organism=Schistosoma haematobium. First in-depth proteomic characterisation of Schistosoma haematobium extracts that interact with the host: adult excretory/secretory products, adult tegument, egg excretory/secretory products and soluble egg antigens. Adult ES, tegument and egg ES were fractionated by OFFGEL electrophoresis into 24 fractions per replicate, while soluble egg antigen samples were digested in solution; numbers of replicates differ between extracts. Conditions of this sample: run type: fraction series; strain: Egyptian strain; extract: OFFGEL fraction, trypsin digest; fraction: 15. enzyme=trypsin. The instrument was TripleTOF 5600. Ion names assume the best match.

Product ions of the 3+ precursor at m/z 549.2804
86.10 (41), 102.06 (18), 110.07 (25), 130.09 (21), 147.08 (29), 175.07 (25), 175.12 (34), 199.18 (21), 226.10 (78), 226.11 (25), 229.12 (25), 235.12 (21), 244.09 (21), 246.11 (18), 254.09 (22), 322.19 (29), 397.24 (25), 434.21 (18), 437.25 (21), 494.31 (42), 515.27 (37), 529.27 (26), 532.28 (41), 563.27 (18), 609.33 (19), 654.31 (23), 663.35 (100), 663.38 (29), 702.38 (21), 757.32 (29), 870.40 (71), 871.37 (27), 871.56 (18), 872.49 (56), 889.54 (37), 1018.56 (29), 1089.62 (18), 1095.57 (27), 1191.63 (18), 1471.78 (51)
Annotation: imm. L/I (86.10), imm. E (102.06), imm. H (110.07), a2 (147.08), b2 (175.07), y1 (175.12), y2 (322.19), y4-NH3 (532.28), b13-NH3²⁺ (654.31), y5 (663.35), b8 (757.32), b9 (870.40), y7-NH3 (872.49), y7 (889.54), y8 (1018.56), y9 (1089.62), y13 (1471.78)
Sequence: SSGSTHAELINNLFR
Confidence in the match: very high
PTMs: none
Formula: C70H112N22O24
Monoisotopic mass: 1644.8220 Da
Precursor error: -1.6 ppm
Matched intensity: 52%
Backbone bonds with an ion: 8 of 14
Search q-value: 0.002
Neutral mass: 1644.819 Da
Order not fixed by the main ion series: G3-H6, N11-L13